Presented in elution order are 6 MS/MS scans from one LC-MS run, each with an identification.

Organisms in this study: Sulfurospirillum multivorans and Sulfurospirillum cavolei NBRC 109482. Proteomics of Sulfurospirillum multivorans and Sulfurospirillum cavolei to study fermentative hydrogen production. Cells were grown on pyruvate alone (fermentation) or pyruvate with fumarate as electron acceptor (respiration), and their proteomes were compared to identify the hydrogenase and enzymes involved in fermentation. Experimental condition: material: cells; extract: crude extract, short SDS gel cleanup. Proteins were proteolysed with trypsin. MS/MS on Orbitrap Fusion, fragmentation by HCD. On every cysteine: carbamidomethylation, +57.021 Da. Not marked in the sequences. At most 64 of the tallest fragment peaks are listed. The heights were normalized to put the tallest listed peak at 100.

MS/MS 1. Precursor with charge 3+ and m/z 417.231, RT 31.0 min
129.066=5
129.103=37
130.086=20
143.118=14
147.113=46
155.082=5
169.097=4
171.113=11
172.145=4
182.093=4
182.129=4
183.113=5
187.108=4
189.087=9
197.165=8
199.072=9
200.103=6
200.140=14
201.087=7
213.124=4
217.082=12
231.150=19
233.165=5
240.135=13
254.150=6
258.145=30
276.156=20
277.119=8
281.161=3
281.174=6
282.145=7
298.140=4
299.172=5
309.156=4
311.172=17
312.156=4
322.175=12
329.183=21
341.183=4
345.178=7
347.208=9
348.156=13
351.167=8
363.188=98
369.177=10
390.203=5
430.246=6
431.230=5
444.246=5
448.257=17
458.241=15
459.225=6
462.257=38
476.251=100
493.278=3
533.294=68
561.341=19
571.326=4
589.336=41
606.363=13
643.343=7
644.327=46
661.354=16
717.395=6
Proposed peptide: KAEFIQAVSEK - confident
Formula: C56H92N14O18 | Measured neutral mass: 1248.671 Da
Peak identities: y1 147.11, y2 276.16, y3 363.19, y4 462.26, y5 533.29, y6 661.35, b2 200.14, b3 329.18, b4 476.25, b5 589.34, b6 717.40, y1-H2O 129.10, y1-NH3 130.09, y2-H2O 258.15, y3-H2O 345.18, y4-H2O 444.25, y6-H2O 643.34, y6-NH3 644.33, y6-H2O++ 322.18, b2-H2O 182.13, b2-NH3 183.11, b3-H2O 311.17, b3-NH3 312.16, b4-H2O 458.24, b4-NH3 459.23, b5-H2O 571.33, a2 172.15, a4 448.26, a5 561.34, internal AV-CO 143.12, internal VS-H2O 169.10, internal AV 171.11, internal VS 187.11, internal SE-CO 189.09, internal SE-H2O 199.07, internal QA 200.10, internal AE 201.09, internal SE 217.08, internal EF 277.12, internal QAV 299.17, internal AEF 348.16, internal EFI 390.20

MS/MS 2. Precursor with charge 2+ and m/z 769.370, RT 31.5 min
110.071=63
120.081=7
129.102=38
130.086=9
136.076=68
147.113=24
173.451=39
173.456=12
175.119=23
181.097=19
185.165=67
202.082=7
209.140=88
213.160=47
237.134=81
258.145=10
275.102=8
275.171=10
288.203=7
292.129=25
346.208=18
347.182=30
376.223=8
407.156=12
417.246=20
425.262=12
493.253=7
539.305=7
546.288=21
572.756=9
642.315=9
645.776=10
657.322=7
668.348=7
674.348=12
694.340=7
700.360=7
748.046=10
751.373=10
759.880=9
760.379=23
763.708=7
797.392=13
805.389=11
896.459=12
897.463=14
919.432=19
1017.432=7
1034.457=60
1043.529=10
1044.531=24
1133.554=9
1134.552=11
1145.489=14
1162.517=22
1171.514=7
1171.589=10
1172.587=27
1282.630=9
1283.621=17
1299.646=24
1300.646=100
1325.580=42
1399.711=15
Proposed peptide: VIYQDNMQEAAQK - confident
Formula: C65H104N18O23S | Protein match: Phosphate transporter (SMUL_2580, A0AA86AN60) | Protein positions: 208-220 | Measured neutral mass: 1536.725 Da
Peak identities: y1 147.11, y2 275.17, y3 346.21, y4 417.25, y5 546.29, y6 674.35, y7 805.39, y8 919.43, y9 1034.46, y10 1162.52, y11 1325.58, b2 213.16, b3 376.22, y1-H2O 129.10, y1-NH3 130.09, y2-NH3 258.15, y6-NH3 657.32, y9-NH3 1017.43, y10-NH3 1145.49, y10-H2O++ 572.76, a2 185.17, internal YQD 407.16, imm Y 136.08
Apparently also in the isolation window: HVQQFVEENHLR, 2+, precursor 768.39. Ions: y1 175.12, b2 237.13, y2 288.20, y3 425.26, b4 493.25, y4 539.31, y5 668.35, y6 797.39, y7 896.46, y8 1043.53, y9 1171.59, y10 1299.65

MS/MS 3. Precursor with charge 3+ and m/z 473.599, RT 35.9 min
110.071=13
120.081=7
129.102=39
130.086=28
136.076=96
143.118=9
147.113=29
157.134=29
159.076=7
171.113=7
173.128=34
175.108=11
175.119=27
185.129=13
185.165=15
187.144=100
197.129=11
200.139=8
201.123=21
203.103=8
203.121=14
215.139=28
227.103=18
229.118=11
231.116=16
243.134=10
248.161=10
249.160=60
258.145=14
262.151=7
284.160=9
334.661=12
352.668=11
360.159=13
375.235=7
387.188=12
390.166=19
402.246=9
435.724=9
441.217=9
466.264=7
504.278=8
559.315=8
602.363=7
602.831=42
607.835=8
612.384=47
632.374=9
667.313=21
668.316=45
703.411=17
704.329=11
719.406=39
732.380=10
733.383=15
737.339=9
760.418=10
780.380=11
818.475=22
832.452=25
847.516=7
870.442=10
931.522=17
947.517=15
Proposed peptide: TISGLEVSKESLR - confident
Formula: C60H107N17O22 | Protein match: Protein translocase subunit SecD (secD, A0AA86E373) | Protein positions: 110-122 | Measured neutral mass: 1417.775 Da
Peak identities: y1 175.12, y3 375.24, y4 504.28, y5 632.37, y6 719.41, y7 818.48, y8 947.52, y10++ 559.32, y11++ 602.83, b2 215.14, b2-H2O 197.13, b3-H2O 284.16, a2 187.14, internal ISG 258.15, internal SGLE 387.19
Apparently also in the isolation window: IATSLVETGKIER, 3+, precursor 472.94. Ions: b2 185.13, y5 602.36, y6 703.41, y7 832.45, y8 931.52

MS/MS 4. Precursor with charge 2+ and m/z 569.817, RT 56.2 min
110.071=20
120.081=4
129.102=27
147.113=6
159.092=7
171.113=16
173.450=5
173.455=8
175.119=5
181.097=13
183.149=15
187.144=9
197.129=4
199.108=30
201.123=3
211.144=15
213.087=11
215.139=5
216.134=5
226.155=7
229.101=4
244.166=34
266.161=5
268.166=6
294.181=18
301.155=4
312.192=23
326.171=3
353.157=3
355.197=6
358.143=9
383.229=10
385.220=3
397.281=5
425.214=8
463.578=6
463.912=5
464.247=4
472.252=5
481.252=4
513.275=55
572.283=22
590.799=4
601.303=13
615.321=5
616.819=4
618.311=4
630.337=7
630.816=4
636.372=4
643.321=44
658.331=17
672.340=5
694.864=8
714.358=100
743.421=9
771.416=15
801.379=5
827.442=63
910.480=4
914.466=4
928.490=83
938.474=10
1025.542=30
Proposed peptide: IPTIAAFSYR - confident
Formula: C54H83N13O14 | Protein match: Citrate synthase (cisY, A0AA86DZI5) | Protein positions: 171-180 | Measured neutral mass: 1137.619 Da
Peak identities: y1 175.12, y3 425.21, y4 572.28, y5 643.32, y6 714.36, y7 827.44, y8 928.49, y9 1025.54, y9++ 513.28, b2 211.14, b3 312.19, y8-H2O 910.48, b3-H2O 294.18, a2 183.15, internal PT-CO 171.11, internal PT-H2O 181.10, internal TI-CO 187.14, internal TI-H2O 197.13, internal PT 199.11, internal TI 215.14, internal PTIA 383.23, imm F 120.08

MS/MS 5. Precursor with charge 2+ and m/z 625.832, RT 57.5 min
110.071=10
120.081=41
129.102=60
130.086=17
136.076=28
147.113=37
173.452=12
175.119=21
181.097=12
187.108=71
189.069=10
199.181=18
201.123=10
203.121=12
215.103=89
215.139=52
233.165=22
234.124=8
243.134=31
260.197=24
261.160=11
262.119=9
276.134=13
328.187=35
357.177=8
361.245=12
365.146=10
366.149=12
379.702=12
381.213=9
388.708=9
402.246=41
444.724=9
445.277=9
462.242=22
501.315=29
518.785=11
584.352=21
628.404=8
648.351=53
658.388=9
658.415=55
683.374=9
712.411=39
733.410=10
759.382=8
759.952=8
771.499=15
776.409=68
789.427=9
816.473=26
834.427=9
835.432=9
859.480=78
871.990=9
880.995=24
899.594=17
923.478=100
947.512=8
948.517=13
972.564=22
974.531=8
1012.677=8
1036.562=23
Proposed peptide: DVIFQM(ox)VGGLR - confident
Formula: C55H91N15O16S | Protein match: Inosine-5'-monophosphate dehydrogenase (guaB, A0AA86DYY9) | Protein positions: 424-434 | Measured neutral mass: 1249.649 Da
Peak identities: y1 175.12, y4 402.25, y5 501.32, y6 648.35, y7 776.41, y7++ 388.71, y8 923.48, y8++ 462.24, y9 1036.56, y9++ 518.79, b2 215.10, b3 328.19, y6-CH4SO 584.35, y7-CH4SO 712.41, y7-NH3 759.38, y8-CH4SO 859.48, y9-CH4SO 972.56, a2 187.11, internal IF-CO 233.17, internal IF 261.16, internal FQ 276.13, imm F 120.08

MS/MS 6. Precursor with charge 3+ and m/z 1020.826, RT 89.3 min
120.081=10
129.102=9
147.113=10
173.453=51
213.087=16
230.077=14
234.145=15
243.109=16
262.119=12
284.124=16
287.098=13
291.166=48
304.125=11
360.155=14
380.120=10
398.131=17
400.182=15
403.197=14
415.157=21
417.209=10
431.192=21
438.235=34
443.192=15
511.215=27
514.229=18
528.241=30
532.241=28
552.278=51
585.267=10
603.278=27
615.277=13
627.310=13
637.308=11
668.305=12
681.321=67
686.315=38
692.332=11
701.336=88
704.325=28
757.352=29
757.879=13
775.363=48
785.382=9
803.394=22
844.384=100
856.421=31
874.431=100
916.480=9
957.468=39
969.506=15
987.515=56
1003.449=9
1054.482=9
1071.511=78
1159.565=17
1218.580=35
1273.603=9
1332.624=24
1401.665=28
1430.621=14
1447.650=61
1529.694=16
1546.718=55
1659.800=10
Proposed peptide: APDFTATAVLGDNQIVDNFNLYENFGSK - confident
Formula: C137H202N34O46 | Protein match: 26 kDa antigen (SMUL_0301, A0AA86DX45) | Protein positions: 7-34 | Measured neutral mass: 3059.456 Da
Peak identities: y1 147.11, y2 234.15, y3 291.17, y4 438.24, y5 552.28, y6 681.32, y7 844.38, y8 957.47, y9 1071.51, y10 1218.58, y11 1332.62, y12 1447.65, y13 1546.72, y14 1659.80, b3 284.12, b4 431.19, b5 532.24, b6 603.28, b7 704.33, b8 775.36, b9 874.43, b10 987.52, b12 1159.57, b13 1273.60, b14 1401.67, y1-H2O 129.10, y9-NH3 1054.48, y12-NH3 1430.62, y13-NH3 1529.69, b5-H2O 514.23, b6-H2O 585.27, b7-H2O 686.32, b8-H2O 757.35, b9-H2O 856.42, b10-H2O 969.51, a4 403.20, internal PD 213.09, internal DN 230.08, internal NQ 243.11, internal NF 262.12, internal GDN 287.10, internal PDF 360.16, internal LGDN 400.18, internal GDNQ 415.16, imm F 120.08